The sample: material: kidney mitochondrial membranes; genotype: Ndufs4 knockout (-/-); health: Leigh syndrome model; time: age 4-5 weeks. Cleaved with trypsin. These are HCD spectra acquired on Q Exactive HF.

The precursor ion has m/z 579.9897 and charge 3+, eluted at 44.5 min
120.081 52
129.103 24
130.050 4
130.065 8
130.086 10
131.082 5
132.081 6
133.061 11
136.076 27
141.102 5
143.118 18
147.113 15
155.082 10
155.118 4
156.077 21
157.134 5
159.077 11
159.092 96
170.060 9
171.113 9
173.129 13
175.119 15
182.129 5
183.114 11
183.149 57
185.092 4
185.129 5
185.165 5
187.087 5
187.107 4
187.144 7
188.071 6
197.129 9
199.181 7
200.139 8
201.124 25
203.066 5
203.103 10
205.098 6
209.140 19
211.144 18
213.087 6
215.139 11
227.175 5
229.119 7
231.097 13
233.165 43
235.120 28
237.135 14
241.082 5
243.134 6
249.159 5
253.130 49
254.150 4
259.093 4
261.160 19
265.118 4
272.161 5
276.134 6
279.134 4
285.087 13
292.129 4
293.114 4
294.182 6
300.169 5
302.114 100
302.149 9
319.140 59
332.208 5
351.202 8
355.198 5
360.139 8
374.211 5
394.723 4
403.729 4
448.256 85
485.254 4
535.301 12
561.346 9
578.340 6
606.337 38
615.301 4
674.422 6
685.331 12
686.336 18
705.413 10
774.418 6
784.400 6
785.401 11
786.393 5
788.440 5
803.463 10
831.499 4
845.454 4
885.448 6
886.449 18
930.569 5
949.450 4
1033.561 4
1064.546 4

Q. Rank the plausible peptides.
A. HVIGGAAVTEEIIPGFK
Confidence in the match: 99%
Not ruled out: -

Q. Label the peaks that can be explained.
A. 120.081 [imm(F)]; 129.103 [y1-H2O+]; 130.086 [y1-NH3+]; 147.113 [y1+]; 209.140 [a2+]; 237.135 [b2+]; 254.150 [AVT-H2O internal]; 272.161 [AVT internal]; 294.182 [y2+]; 302.149 [PGF internal]; 332.208 [b3-H2O+]; 351.202 [y3+]; 360.139 [TEE internal]; 394.723 [b9-H2O++]; 403.729 [b9++]; 448.256 [y4+]; 535.301 [b6+]; 561.346 [y5+]; 578.340 [a7+]; 606.337 [b7+]; 674.422 [y6+]; 705.413 [b8+]; 788.440 [b9-H2O+]; 803.463 [y7+]; 1033.561 [y9+]; 1064.546 [b11+]

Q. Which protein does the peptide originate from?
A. Pyridine nucleotide-disulfide oxidoreductase domain-containing protein 2 (Pyroxd2, Q3U4I7), residues 67 to 83.

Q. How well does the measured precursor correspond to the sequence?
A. We calculate m/z 579.9893, so the error is +0.7 ppm.

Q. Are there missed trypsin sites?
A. No missed cleavages.